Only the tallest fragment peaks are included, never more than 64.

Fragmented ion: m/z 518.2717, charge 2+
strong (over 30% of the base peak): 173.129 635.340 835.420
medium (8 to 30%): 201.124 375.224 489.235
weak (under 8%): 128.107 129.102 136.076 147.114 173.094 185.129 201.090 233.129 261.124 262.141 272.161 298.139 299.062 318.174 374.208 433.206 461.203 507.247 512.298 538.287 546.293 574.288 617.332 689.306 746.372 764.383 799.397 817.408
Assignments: 147.114 -> y1 | 262.141 -> y2 | 375.224 -> y3 | 538.287 -> y4 | 635.340 -> y5 | 318.174 -> y5^2 | 764.383 -> y6 | 835.420 -> y7 | 201.124 -> b2 | 272.161 -> b3 | 129.102 -> y1-H2O | 617.332 -> y5-H2O | 746.372 -> y6-H2O | 817.408 -> y7-H2O | 173.129 -> a2 | 185.129 -> internal-IA | 233.129 -> internal-PY-CO | 261.124 -> internal-PY | 298.139 -> internal-AEP | 374.208 -> internal-PYL | 461.203 -> internal-AEPY | 489.235 -> internal-PYLD | 136.076 -> imm. Y
Potential peptides:
- SIAEPYLDK [0.99]
Formula: C47H74N10O16; Calculated monoisotopic mass: 1034.5284 Da; Precursor error: +0.4 ppm; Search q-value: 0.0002; Protein's organism: Vibrio cholerae; Neutral mass: 1034.529 Da; Residues the ladder does not order: S1-I2

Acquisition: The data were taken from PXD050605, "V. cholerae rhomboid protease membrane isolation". The sample was sourced from Vibrio cholerae O1 biovar El Tor str. N16961. Membrane fractions of Vibrio cholerae wild type, a glpG deletion mutant and an rssP insertion mutant were compared by label-free proteomics. The aim was to find proteins that need the rhomboid proteases GlpG or RssP for membrane localization. Conditions of this sample: strain: N16961; material: membrane fraction; fraction: gel band 10. Cleavage enzyme: trypsin. MS/MS acquired on Orbitrap Fusion Lumos.